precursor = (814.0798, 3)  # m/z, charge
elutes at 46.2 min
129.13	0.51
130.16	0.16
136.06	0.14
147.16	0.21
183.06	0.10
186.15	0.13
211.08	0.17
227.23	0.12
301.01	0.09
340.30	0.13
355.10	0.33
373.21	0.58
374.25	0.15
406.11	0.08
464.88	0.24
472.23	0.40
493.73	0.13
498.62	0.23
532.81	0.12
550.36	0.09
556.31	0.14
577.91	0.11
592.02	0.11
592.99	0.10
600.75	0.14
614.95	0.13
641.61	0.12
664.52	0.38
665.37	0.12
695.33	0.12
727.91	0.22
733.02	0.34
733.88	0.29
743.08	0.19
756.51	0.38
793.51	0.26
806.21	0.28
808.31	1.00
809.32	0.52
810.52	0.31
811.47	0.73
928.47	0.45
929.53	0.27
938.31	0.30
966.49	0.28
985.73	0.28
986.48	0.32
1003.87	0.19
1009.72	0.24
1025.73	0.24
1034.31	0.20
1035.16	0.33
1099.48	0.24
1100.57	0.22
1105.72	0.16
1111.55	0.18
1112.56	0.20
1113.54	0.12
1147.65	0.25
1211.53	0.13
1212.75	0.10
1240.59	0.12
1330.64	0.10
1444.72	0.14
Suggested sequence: QDNRETIELTEDGKPLEVPEK [0.99]
PTMs: none; Theoretical neutral mass: 2439.2129 Da; Share of listed intensity explained: 44%; Bond coverage: 11 of 20; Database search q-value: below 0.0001; Source protein: Vesicular glutamate transporter 2 (Slc17a6, Q8BLE7); Protein positions: 35-55; Species: Mus musculus; Precursor neutral mass: 2439.218 Da
Marked peaks:
129.13: y1-H2O+
147.16: y1+
373.21: y3+
374.25: y3+ iso1
472.23: y4+
493.73: b8++
550.36: b9++
556.31: y10++
592.02: b10-H2O++
600.75: b10++
695.33: y18+++
727.91: y13++
733.02: y19+++
793.51: y7-H2O+
808.31: prec-H2O+++
811.47: y7+
986.48: b8+
1025.73: b18-H2O++
1099.48: b9+ or y19++
1111.55: y10+
1147.65: b20++ or y20-H2O++
1240.59: y11+
1444.72: b12+

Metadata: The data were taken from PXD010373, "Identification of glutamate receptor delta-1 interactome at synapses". Sample from Mus musculus. Recorded for this sample: strain: Swiss; material: brain synaptic membrane fraction; time: postnatal day 15; extract: immunoprecipitation, on-bead tryptic digest. Cleavage enzyme: trypsin. Spectra were recorded on Orbitrap Fusion Lumos using HCD fragmentation. Fragment masses are of low resolution, good to about 0.5 m/z.